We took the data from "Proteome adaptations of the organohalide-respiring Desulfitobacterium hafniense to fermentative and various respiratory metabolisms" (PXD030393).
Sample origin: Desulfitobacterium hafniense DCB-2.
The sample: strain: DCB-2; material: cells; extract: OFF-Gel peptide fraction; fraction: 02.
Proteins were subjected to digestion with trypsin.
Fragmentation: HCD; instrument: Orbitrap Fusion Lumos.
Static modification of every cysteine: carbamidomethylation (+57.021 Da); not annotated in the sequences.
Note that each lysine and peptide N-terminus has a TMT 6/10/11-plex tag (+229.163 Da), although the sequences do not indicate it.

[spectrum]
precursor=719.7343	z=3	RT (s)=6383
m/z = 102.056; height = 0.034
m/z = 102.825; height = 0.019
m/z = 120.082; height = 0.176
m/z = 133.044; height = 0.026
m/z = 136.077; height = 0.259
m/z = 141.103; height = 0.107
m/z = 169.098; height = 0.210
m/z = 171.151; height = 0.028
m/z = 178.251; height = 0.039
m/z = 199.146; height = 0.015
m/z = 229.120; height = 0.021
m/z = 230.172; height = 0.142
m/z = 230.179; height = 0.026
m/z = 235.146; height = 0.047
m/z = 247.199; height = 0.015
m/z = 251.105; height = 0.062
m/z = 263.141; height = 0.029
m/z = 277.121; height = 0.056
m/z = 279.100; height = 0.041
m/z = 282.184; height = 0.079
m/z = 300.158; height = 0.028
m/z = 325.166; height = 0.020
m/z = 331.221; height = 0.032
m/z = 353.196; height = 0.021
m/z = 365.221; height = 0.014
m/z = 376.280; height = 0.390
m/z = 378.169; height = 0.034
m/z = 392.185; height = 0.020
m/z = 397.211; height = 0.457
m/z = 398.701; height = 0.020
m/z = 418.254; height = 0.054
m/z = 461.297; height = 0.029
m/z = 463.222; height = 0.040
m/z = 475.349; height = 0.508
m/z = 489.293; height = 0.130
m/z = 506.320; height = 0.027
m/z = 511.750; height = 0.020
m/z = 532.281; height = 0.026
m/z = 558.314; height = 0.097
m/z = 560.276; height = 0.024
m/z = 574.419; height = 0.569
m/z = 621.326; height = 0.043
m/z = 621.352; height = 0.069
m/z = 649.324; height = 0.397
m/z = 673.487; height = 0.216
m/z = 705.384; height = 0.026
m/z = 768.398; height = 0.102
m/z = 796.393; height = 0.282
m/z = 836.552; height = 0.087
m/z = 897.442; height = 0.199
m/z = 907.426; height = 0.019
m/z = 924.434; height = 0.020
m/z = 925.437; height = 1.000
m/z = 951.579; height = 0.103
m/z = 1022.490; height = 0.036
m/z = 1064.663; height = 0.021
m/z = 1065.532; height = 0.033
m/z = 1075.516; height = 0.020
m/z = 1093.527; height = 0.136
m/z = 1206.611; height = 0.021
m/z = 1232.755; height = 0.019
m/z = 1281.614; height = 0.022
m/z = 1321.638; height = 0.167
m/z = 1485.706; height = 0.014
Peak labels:
* 376.28 = y1 +K
* 475.35 = y2 +V
* 574.42 = y3 +V
* 673.49 = y4 +V
* 836.55 = y5 +Y
* 951.58 = y6 +D
* 1064.66 = y7 +L
* 1232.76 = y9 +PA
* 331.22 = b1 +T
* 418.25 = b2 +S
* 489.29 = b3 +A
* 649.32 = b4 +C
* 796.39 = b5 +F
* 925.44 = b6 +E
* 1022.49 = b7 +P
* 1093.53 = b8 +A
* 1206.61 = b9 +L
* 1321.64 = b10 +D
* 907.43 = b6-H2O
* 1075.52 = b8-H2O
* 461.30 = a3
* 621.33 = a4
* 768.40 = a5
* 897.44 = a6
* 1065.53 = a8
* 141.10 = internal PA-CO
* 169.10 = internal PA
* 171.15 = internal VV-CO
* 199.15 = internal VV
* 229.12 = internal LD
* 235.15 = internal YV-CO
* 251.11 = internal DY-CO
* 263.14 = internal YV
* 277.12 = internal FE
* 279.10 = internal DY
* 282.18 = internal PAL
* 300.16 = internal ALD
* 378.17 = internal DYV
* 392.19 = internal LDY
* 397.21 = internal PALD
* 463.22 = internal ALDY
* 560.28 = internal PALDY
* 102.06 = E immonium
* 120.08 = F immonium
* 133.04 = C(cam) immonium
* 136.08 = Y immonium
* 230.17 = whole tag
Rank 1: TSACFEPALDYVVVK
P(correct): 0.99
Lower-ranked matches: none
Mods: only the fixed ones
Calculated monoisotopic mass: 2156.1593 Da
Matched intensity: 93%
Bond coverage: 14 of 14
Protein match: Carbamoyl phosphate synthase large chain (carB, B8G1G9)
Position in protein: 342-356
Precursor neutral mass: 2156.181 Da
Residues the ladder does not order: none